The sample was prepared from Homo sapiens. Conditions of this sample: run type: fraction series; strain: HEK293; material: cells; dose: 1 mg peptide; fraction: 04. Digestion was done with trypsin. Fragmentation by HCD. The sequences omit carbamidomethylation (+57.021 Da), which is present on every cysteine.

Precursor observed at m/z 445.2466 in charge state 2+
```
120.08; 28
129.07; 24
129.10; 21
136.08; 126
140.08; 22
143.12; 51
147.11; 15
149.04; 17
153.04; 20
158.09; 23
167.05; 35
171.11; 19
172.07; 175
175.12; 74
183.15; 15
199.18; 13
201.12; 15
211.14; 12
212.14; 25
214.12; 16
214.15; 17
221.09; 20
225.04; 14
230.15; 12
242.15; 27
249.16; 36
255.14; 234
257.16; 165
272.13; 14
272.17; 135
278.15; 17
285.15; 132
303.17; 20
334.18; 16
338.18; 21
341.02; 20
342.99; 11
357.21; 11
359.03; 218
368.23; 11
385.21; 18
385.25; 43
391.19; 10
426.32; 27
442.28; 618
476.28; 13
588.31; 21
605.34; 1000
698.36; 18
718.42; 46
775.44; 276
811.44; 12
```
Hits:
1. (carb)-AGLYGLPR (99%)
PTMs: carbamylation on the N-terminus
Formula: C40H64N12O11
Cleavages seen: 7 of 7
Protein: Fatty acid synthase (FASN, P49327)
Observed mass: 888.479 Da
Peaks accounted for: 605.34: y5, 442.28: y4, 775.44: y7, 255.14: y2-NH3, 172.07: b2, 257.16: a3, 272.17: y2, 285.15: b3, 136.08: Imm-Y, 175.12: y1, 143.12: GL-CO internal, 718.42: y6, 385.25: y3, 158.09: y1-NH3, 588.31: y5-NH3, 303.17: y5^2, 221.09: YG internal, 171.11: GL internal, 334.18: GLY internal, 183.15: LP-CO internal, 211.14: LP internal, 368.23: y3-NH3, 391.19: GLYG internal